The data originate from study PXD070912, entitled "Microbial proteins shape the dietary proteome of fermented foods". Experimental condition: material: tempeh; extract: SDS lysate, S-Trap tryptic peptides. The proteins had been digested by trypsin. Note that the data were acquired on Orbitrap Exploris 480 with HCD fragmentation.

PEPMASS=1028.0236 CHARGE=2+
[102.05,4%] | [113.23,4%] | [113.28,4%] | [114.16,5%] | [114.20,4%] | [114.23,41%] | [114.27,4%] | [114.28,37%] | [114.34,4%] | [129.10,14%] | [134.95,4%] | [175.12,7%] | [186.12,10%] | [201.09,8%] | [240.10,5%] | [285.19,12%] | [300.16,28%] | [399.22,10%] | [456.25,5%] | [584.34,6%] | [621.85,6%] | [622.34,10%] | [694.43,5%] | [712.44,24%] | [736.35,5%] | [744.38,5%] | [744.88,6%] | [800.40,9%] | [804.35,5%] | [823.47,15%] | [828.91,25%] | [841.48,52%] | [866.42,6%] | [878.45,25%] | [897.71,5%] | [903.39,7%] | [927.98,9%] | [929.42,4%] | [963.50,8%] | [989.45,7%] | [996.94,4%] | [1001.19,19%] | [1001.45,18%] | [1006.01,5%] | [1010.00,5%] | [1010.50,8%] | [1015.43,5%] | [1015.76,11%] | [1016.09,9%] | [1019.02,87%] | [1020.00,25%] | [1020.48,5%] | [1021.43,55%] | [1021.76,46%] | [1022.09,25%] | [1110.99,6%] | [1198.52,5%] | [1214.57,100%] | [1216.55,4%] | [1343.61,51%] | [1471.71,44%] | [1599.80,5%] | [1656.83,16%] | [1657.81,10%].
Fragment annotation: 175.12 = y1; 1214.57 = y11; 1343.61 = y12; 1471.71 = y13; 736.35 = y13++; 1599.80 = y14; 800.40 = y14++; 1656.83 = y15; 828.91 = y15++; 878.45 = y16++; 927.98 = y17++; 963.50 = y18++; 201.09 = b2; 300.16 = b3; 399.22 = b4; 456.25 = b5; 584.34 = b6; 712.44 = b7; 841.48 = b8; 694.43 = b7-H2O; 823.47 = b8-H2O; 102.05 = a1; 1019.02 = p-H2O++; 186.12 = internal-GK; 285.19 = internal-VGK
Best match: EAVVGKKEPSTTTNSYSTR
P(correct): 99%
Formula: C86H143N25O33 | Theoretical neutral mass: 2054.0280 Da | Matched intensity: 56% | Observed mass: 2054.033 Da